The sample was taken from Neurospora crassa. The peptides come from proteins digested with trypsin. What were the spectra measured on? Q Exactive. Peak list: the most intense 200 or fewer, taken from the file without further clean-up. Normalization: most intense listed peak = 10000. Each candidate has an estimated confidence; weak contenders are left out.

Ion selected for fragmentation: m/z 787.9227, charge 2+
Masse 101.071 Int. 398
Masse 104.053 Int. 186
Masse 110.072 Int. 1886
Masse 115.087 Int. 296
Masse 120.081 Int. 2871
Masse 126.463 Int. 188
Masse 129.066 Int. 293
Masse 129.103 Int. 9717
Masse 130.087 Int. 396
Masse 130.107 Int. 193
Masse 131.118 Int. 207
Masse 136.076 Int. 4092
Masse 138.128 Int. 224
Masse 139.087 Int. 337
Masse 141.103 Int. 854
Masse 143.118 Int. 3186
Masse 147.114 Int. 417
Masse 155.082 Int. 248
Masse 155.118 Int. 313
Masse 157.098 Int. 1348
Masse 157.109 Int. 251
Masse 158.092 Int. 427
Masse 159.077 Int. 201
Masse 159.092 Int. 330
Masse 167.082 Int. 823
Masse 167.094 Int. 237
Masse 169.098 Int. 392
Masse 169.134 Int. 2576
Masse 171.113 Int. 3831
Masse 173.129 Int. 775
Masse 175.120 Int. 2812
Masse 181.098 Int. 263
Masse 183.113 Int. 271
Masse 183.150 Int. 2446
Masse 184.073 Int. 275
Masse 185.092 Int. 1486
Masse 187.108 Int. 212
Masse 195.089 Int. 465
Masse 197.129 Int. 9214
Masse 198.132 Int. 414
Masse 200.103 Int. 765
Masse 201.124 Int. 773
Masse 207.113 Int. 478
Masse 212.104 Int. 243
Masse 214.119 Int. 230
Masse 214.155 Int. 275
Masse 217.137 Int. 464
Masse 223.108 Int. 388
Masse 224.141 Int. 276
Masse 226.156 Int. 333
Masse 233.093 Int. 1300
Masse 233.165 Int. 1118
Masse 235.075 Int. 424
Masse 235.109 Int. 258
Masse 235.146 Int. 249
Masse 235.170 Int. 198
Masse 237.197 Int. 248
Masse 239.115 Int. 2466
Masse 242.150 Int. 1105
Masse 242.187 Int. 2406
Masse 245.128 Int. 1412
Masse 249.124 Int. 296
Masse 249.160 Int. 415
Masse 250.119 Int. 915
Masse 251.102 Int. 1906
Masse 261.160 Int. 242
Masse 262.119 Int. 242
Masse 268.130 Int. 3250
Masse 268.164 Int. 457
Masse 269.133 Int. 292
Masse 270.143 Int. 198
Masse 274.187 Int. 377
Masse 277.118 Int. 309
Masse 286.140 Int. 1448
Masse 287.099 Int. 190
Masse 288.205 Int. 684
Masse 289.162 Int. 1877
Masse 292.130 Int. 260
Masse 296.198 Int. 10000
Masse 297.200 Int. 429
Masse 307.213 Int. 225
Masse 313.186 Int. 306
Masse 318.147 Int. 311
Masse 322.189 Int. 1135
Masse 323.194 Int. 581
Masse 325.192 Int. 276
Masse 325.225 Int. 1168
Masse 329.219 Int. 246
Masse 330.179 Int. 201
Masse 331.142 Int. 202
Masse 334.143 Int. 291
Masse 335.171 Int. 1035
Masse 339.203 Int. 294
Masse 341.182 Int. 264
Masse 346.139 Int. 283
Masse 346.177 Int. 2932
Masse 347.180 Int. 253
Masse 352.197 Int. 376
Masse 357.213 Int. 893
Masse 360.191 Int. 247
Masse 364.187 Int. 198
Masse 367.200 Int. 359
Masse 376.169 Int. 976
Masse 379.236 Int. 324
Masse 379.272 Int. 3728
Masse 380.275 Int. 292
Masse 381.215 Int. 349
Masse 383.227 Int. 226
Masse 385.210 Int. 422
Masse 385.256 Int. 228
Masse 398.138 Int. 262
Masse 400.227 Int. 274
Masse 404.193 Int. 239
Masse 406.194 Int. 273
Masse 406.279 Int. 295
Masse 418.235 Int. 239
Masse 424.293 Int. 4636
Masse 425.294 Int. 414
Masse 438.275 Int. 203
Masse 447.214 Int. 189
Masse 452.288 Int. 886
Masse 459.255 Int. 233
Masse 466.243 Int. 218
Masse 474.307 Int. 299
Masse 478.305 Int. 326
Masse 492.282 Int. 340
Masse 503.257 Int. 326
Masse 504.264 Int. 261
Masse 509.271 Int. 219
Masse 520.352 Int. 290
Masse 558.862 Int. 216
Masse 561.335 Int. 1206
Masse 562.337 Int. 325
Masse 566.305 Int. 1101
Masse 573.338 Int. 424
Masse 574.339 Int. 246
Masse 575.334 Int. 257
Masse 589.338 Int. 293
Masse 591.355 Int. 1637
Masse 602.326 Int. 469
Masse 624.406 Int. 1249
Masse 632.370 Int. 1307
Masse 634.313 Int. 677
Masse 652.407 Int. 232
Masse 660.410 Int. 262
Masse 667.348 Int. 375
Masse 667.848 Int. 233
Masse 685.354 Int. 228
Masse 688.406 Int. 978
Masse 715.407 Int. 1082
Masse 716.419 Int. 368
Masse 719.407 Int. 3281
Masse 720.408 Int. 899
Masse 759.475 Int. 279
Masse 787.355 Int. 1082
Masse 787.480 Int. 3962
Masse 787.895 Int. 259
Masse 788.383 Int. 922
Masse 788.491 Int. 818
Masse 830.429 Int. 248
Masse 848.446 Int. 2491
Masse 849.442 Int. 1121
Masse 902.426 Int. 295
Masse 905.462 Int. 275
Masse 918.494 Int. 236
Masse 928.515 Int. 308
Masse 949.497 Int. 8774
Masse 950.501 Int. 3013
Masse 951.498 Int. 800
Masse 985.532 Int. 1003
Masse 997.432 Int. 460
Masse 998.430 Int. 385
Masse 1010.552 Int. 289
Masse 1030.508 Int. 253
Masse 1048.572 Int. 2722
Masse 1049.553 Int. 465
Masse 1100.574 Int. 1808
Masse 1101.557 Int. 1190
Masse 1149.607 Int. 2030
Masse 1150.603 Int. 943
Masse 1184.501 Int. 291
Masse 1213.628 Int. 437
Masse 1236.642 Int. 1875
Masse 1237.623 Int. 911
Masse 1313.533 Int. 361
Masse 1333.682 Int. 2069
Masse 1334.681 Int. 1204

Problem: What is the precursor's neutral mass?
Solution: A neutral mass of 1573.831 Da follows from (m/z − 1.00728) × 2.

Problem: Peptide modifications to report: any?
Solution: No modification to report.

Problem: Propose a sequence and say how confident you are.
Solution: GLAPSTVTESASSIVR, probability 99%

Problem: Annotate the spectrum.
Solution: a2 (143.118) | y1-H2O (157.109) | y1-NH3 (158.092) | b2 (171.113) | y1 (175.120) | a3 (214.155) | b3-H2O (224.141) | b3 (242.150) | internal-PST-H2O (268.130) | internal-PST-H2O M+1 (269.133) | y2 (274.187) | internal-PST (286.140) | b4 (339.203) | internal-PSTV (385.210) | y9-H2O²⁺ (466.243) | y4 (474.307) | b6-H2O (509.271) | y5 (561.335) | y5 M+1 (562.337) | y11-H2O²⁺ (566.305) | y6 (632.370) | y13²⁺ (667.348) | y13²⁺ M+1 (667.848) | y7 (719.407) | y7 M+1 (720.408) | y8-H2O (830.429) | y8 (848.446) | y8 M+1 (849.442) | y9 (949.497) | y9 M+1 (950.501) | y9 M+2 (951.498) | y10 (1048.572) | b12 (1101.557) | y11 (1149.607) | y11 M+1 (1150.603) | y12 (1236.642) | y13 (1333.682) | y13 M+1 (1334.681)

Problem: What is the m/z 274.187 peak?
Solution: The ion y2 gives the peak at m/z 274.187; it corresponds to the last 2 residues (VR), charge 1+.

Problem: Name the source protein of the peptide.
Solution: Transcription factor (NCU10258, V5IPR6), residues 484 to 499.

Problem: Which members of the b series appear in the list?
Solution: b2, b3, b4 and b12.